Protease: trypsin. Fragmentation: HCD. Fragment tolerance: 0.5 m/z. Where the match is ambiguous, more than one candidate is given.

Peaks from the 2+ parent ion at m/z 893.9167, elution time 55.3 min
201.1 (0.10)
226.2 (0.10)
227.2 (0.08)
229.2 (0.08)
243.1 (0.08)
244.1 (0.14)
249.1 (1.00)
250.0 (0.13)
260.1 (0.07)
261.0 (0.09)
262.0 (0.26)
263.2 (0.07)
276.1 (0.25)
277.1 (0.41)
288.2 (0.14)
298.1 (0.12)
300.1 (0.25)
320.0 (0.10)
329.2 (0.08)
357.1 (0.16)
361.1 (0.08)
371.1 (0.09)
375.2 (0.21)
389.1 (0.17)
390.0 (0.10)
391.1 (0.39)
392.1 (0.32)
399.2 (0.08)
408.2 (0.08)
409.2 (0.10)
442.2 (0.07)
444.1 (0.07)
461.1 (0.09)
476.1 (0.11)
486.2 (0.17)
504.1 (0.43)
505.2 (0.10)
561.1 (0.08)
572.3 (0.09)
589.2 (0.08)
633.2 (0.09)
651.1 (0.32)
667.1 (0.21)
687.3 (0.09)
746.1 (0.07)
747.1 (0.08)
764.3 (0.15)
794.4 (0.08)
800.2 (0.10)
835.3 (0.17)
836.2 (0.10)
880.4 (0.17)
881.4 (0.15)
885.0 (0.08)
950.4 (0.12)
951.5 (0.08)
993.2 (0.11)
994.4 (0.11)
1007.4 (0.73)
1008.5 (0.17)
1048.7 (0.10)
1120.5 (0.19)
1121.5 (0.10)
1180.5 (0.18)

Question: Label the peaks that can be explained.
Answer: 249.1 [a2], 1007.4 [y9], 504.1 [y4], 277.1 [b2], 651.1 [y5], 262.0 [y2], 375.2 [y3], 667.1 [b5], 1120.5 [y10], 1008.5 [y9 isotope], 835.3 [y7], 357.1 [y3-H2O], 764.3 [y6], 244.1 [y2-H2O], 950.4 [y8], 505.2 [y4 isotope], 836.2 [y7 isotope], 1121.5 [y10 isotope], 633.2 [y5-H2O], 885.0 [parent-H2O++], 951.5 [y8 isotope], 561.1 [y10++], 260.1 [b2-NH3]

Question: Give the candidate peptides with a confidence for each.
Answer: YLDC[Carbamidomethyl]DIGDALFEIDK [0.99]

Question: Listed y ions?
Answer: y2, y3, y4, y5, y6, y7, y8, y9 and y10.